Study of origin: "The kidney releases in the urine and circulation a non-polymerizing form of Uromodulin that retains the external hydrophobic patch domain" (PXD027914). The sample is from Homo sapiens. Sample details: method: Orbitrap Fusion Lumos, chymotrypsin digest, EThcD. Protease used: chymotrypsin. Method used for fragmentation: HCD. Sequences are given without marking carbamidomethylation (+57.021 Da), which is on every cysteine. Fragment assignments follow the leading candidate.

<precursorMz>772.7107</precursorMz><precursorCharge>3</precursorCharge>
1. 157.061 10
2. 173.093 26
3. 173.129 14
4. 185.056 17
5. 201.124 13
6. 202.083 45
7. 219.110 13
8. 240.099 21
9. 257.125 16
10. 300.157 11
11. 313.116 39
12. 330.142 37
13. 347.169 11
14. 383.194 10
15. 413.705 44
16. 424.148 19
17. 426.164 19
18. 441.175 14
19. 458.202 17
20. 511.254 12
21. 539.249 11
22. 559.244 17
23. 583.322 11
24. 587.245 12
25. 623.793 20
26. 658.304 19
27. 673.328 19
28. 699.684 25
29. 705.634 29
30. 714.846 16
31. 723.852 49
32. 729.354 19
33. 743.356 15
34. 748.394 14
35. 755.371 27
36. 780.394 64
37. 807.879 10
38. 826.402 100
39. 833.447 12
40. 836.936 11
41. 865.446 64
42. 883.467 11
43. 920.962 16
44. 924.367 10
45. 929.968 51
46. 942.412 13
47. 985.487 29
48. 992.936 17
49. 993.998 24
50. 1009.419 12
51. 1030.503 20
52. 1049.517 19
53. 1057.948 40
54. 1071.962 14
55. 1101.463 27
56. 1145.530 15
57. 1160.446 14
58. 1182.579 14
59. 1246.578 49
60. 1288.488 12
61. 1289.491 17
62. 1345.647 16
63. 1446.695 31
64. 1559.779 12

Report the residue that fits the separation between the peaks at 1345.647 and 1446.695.
The spacing of 101.048 matches threonine (T), whose residue mass is 101.048.

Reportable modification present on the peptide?
Affirmative: oxidation on M13 and deamidation on N16.

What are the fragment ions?
583.322: y_5 | 755.371: y_7 | 883.467: y_8 | 1030.503: y_9 | 1145.530: y_10 | 1246.578: y_11 | 623.793: y_11^2 | 1345.647: y_12 | 673.328: y_12^2 | 1446.695: y_13 | 723.852: y_13^2 | 1559.779: y_14 | 780.394: y_14^2 | 836.936: y_15^2 | 865.446: y_16^2 | 929.968: y_17^2 | 993.998: y_18^2 | 202.083: b_2 | 330.142: b_3 | 458.202: b_4 | 587.245: b_5 | 1182.579: y_11-CH4SO | 714.846: y_13-H2O^2 | 748.394: y_14-CH4SO^2 | 833.447: y_16-CH4SO^2 | 920.962: y_17-H2O^2 | 985.487: y_18-NH3^2 | 1049.517: y_19-NH3^2 | 185.056: b_2-NH3 | 313.116: b_3-NH3 | 441.175: b_4-NH3 | 173.129: internal-TV-CO | 201.124: internal-TV | 257.125: internal-QQ | 300.157: internal-EGI

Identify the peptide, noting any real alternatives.
#1 SNQQEGIITVTDM(ox)KGN(deam)NSHIL - 95%

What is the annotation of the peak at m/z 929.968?
m/z: 929.968 | Ion: y_17^2 | Description: the last 17 residues (EGIITVTDMKGNNSHIL), charge 2+